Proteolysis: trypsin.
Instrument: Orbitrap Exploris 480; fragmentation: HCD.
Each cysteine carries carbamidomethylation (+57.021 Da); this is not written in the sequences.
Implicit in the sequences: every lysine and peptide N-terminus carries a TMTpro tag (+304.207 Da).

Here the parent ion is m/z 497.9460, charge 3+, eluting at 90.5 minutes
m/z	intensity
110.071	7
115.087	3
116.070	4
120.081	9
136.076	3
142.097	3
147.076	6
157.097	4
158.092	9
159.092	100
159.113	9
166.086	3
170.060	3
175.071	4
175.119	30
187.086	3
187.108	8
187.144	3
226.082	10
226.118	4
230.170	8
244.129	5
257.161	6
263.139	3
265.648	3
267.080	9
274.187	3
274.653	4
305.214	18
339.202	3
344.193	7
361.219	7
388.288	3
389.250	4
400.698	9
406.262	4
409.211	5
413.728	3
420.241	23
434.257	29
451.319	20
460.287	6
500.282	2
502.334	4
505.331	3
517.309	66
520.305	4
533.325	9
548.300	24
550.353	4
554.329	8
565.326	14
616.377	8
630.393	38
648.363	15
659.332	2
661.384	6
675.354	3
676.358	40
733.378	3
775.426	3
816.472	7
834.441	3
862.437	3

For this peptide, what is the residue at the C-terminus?
R, arginine.

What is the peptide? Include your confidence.
ENQWLGVSVR (confidence 99%)

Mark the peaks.
int(GV) at 157.097, y1-NH3 at 158.092, imm W at 159.092, int(VS-CO) at 159.113, y1 at 175.119, int(VS) at 187.108, int(GVS-H2O) at 226.118, int(GVS) at 244.129, y2-NH3 at 257.161, y2 at 274.187, tag ion at 305.214, y3-NH3 at 344.193, y3 at 361.219, a1 at 406.262, b1 at 434.257, y4 at 460.287, y5-NH3 at 500.282, y5 at 517.309, a2 at 520.305, b2 at 548.300, y6 at 630.393, a3 at 648.363, b3-NH3 at 659.332, b3 at 676.358, y7 at 816.472, a4 at 834.441, b4 at 862.437
Looks chimeric with: DLQNVNITLR, 3+, precursor 497.29. Ions: y3 at 389.250, y4 at 502.334, b2 at 533.325, y5 at 616.377, b3 at 661.384, b4 at 775.426